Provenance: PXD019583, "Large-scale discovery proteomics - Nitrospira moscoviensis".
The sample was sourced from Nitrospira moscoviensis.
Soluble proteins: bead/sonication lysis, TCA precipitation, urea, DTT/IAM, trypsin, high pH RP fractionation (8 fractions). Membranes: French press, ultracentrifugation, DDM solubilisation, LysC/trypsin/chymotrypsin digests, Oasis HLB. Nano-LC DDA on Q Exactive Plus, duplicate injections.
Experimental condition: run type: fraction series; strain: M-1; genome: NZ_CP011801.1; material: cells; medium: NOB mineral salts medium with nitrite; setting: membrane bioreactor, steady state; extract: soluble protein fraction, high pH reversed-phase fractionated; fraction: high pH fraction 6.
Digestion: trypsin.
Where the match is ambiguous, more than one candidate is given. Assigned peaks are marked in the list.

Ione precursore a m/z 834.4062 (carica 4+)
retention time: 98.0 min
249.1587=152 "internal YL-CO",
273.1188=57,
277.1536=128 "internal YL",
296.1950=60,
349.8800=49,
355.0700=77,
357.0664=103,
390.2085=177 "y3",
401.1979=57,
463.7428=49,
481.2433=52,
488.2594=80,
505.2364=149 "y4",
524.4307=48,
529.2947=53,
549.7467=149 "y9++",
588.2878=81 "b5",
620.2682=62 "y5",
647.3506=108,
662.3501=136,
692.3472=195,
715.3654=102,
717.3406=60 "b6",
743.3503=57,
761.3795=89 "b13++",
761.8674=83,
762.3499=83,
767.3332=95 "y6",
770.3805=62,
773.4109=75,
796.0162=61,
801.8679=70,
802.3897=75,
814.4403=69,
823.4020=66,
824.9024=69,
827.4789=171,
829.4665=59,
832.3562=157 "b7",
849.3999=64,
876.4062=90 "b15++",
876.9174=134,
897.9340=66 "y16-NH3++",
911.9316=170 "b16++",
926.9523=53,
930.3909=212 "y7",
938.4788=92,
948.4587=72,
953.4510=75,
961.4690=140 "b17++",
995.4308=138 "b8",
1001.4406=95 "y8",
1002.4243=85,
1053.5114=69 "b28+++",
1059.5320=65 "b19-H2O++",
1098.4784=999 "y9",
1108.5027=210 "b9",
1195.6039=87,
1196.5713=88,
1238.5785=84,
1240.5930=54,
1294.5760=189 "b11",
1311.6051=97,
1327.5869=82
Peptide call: MRQTAEDYLGEKVTEAVITVPAYFDDSQR isolated at M+2
ID confidence: high
Bonds covered: 18 of 28; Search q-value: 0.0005; Stretches of unproven order: M1-A5, G10-E11, K12-V13, T14-E15, I18-V20, S27-Q28